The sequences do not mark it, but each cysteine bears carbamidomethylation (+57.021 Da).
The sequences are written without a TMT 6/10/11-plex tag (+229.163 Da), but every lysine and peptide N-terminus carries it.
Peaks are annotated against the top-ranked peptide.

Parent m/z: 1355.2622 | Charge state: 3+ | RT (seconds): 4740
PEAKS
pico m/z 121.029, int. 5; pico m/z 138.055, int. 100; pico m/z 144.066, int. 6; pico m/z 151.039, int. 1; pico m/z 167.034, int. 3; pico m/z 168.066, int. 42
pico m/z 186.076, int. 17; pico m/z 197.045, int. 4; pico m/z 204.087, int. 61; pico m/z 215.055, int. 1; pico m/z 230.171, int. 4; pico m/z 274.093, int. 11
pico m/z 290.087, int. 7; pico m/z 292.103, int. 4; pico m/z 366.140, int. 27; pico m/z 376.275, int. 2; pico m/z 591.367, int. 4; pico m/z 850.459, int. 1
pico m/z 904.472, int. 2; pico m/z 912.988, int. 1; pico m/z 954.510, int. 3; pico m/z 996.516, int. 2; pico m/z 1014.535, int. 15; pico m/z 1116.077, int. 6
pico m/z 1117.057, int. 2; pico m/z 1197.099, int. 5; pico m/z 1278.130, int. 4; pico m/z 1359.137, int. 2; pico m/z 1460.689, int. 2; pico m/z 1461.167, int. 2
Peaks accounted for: y1 +K 376.275, y4 +GSA 591.367, y6 +CV 850.459, ox HexNAc fragment 138.055, ox HexNAc fragment 144.066, ox HexNAc-2H2O 168.066, ox HexNAc-H2O 186.076, ox HexNAc 204.087, ox NeuAc-H2O 274.093, ox NeuAc 292.103, ox HexHexNAc 366.140, Y0²⁺ 912.988, Y1²⁺ 1014.535, Y2²⁺ 1116.077, Y3²⁺ 1197.099, Y4²⁺ 1278.130, Y5²⁺ 1359.137, whole tag 230.171
Possible identities:
  N(+2237.78)SSLCALCVGSAK selected as M+1: high
Modifications: an N-glycan of composition HexNAc4Hex7NeuAc1 on N1
Elemental formula: C155[13C]8H274N24[15N]2O87S2
Explained intensity: 90%
Source protein: Serotransferrin (TF, A0ABI7XZV6)
Organism: Felis catus
Measured neutral mass: 4062.765 Da (M+1 peak)

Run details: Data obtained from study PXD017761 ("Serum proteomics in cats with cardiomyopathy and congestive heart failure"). Sample organism: Felis catus. The study looks for serum protein biomarkers of feline primary cardiomyopathy with congestive heart failure. Serum from cats with cardiomyopathy and congestive heart failure, cats with asymptomatic cardiomyopathy and healthy cats was compared by TMT-based quantitative proteomics. Each run is a TMT sixplex pool of five samples plus a pooled internal standard. Experimental condition: material: serum. Enzyme: trypsin. Source instrument: Q Exactive.